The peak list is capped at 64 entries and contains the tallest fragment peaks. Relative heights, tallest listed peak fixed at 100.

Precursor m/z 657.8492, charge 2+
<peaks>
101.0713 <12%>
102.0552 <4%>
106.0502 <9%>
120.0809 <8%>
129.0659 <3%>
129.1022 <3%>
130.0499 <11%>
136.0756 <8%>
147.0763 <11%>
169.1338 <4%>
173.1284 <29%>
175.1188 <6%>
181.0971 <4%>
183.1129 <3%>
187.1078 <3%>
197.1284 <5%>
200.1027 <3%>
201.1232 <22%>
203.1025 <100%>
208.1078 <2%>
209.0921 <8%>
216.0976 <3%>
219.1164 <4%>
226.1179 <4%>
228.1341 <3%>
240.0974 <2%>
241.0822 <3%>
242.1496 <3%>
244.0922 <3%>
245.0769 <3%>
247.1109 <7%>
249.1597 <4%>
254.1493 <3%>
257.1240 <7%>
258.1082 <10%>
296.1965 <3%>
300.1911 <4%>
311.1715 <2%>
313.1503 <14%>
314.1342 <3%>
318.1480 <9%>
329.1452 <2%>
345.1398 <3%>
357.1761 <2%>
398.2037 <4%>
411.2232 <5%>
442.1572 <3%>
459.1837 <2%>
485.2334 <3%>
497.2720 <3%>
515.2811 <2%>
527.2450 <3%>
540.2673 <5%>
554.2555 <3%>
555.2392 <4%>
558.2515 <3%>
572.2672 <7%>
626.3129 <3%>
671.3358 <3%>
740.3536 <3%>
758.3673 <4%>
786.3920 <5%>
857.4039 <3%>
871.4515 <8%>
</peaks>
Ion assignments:
106.0502: y1
203.1025: y2
201.1232: b2
300.1911: b3
515.2811: b6
758.3673: b8
871.4515: b9
313.1503: y3-H2O
314.1342: y3-NH3
183.1129: b2-H2O
497.2720: b6-H2O
626.3129: b7-H2O
740.3536: b8-H2O
173.1284: a2
129.0659: int GA
187.1078: int VS
216.0976: int SGA
226.1179: int QP
228.1341: int NL
240.0974: int GAE-H2O
242.1496: int IQ
244.0922: int EN
258.1082: int GAE
345.1398: int SGAE
357.1761: int ENL
101.0713: Imm-Q
102.0552: Imm-E
Rank 1: TVVSGAENLIQPS
Match probability: 0.99
Mods: none; Formula: C56H95N15O21; Error: +0.9 ppm; Matched intensity: 60%; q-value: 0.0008

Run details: Material from Synechococcus elongatus PCC 7942 = FACHB-805 was analysed. Isolated thylakoid membranes digested in-solution with trypsin (Rapigest, ammonium bicarbonate), C18 StageTip desalting; nanoLC-MS/MS on a Q Exactive in data-dependent top-10 mode; label-free quantification in Progenesis QI. Conditions of this sample: strain: PCC 7942; material: isolated thylakoid membranes; genotype: wild type; medium: BG11; treatment: growth light (40 µmol photons m-2 s-1); time: 14 days. Proteolytic enzyme: trypsin. Recorded on Q Exactive.